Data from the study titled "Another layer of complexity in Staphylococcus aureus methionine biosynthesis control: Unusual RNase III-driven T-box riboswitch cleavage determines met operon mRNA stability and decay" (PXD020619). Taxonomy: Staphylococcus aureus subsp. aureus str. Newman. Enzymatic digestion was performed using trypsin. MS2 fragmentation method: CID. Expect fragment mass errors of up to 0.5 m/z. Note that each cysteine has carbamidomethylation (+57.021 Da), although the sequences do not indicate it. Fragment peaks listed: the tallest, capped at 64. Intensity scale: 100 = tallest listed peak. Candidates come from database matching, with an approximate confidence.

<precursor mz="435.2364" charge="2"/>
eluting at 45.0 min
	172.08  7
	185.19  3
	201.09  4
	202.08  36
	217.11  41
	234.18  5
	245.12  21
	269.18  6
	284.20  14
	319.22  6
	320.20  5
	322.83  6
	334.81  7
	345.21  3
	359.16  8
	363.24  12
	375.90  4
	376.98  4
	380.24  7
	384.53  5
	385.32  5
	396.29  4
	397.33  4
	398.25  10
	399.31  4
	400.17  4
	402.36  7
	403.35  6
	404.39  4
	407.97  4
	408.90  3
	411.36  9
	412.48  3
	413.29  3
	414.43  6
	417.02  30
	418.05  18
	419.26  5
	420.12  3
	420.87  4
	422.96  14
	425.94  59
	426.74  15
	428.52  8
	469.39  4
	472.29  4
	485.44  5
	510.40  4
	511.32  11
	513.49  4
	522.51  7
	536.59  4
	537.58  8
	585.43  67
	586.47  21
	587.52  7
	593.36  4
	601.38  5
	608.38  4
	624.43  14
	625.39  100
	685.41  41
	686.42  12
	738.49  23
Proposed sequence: MLNLENK(+8.01) (prob. 65%); MINLENK(+8.01) (prob. 35%)
Fragment assignments under the best match: a2 at 217.11, b2 at 245.12, y2 at 269.18, b3 at 359.16, y3-H2O at 380.24, y3 at 398.25, parent-H2O^2 at 425.94, b4 at 472.29, y4 at 511.32, b5 at 601.38, y5-NH3 at 608.38, y5 at 625.39, y6 at 738.49